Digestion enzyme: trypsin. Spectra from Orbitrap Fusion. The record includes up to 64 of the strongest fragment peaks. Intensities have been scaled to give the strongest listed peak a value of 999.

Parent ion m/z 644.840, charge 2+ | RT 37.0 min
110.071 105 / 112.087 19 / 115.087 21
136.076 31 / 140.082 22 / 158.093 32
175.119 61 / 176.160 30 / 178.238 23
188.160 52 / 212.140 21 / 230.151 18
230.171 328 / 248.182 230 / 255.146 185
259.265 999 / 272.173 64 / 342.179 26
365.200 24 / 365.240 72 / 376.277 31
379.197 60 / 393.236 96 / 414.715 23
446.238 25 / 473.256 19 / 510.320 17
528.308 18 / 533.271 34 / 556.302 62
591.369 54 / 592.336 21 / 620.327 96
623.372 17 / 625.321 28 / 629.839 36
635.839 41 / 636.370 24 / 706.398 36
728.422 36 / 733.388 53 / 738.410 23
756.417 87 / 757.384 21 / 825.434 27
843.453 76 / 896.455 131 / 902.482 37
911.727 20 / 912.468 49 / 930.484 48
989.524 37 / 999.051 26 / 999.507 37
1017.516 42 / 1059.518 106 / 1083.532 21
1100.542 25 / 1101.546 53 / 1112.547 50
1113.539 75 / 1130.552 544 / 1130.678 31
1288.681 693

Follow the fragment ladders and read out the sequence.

For the precursor at m/z 644.840 in charge state 2+, the neutral mass is 1287.665 Da.

y ions, from the C-terminus, starting at water plus a proton (19.018):
y1 175.119: +156.101 = R
y2 272.173: +97.054 = P
y4 446.238: +174.065 = a gap consistent with S + S
y5 533.271: +87.033 = S
y7 733.388: +200.117 = a gap that fits L/I + S, or T + V (order open)
y8 896.455: +163.067 = Y
Last y -> MH+ (whole peptide): 392.22 = Y with the terminal +229.16

b series, read from the N-terminus, starting from a proton (1.007):
b1 393.236: +392.229 = Y with the terminal +229.16
b2 556.302: +163.066 = Y
b4 756.417: +200.115 = a gap that fits L/I + S, or T + V (order open)
b5 843.453: +87.036 = S
b6 930.484: +87.031 = S
b7 1017.516: +87.032 = S
From the last b ion to the whole peptide (MH+ - H2O): 253.15 = a gap that fits P + R (order open)

Sequence with mass gaps: (+229.16)-YY[200.115]SSSPR.

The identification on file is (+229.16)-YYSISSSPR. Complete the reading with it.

200.115 Da is SI, whose residues add up to 200.116.
Calculated mass 1287.666 Da; observed 1287.665 Da.

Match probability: 99%
Identified fragments: 112.087 immonium R-NH3, 136.076 immonium Y, 158.093 y(1)-NH3+, 175.119 y(1)+, 230.171 tag ion, 255.146 y(2)-NH3+, 272.173 y(2)+, 342.179 y(3)-NH3+, 365.240 a(1)+, 393.236 b(1)+, 446.238 y(4)+, 528.308 a(2)+, 533.271 y(5)+, 556.302 b(2)+, 625.321 b(3)-H2O+, 635.839 p-H2O++, 728.422 a(4)+, 733.388 y(7)+, 738.410 b(4)-H2O+, 756.417 b(4)+, 825.434 b(5)-H2O+, 843.453 b(5)+, 896.455 y(8)+, 902.482 a(6)+, 912.468 b(6)-H2O+, 930.484 b(6)+, 989.524 a(7)+, 999.507 b(7)-H2O+, 1017.516 b(7)+, 1288.681 p+